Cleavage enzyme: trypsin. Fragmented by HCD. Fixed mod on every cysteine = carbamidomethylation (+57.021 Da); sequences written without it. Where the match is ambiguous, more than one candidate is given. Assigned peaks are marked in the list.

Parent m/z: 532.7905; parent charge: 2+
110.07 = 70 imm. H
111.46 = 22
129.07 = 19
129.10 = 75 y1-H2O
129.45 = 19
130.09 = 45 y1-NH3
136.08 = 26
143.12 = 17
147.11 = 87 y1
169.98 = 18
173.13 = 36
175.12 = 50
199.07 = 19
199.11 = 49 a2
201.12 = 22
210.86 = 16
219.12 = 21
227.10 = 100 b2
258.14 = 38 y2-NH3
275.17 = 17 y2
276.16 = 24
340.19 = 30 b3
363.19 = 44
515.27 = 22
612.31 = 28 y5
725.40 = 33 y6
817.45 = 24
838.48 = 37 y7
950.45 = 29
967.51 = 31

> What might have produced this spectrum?
PEILAEHQK
Reliability: 99%
Could also be: none

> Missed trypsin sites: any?
No, none.

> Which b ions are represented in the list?
b2 and b3.

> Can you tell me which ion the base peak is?
Identity of m/z 227.10: b2 - the first 2 residues (PE), charge 1+.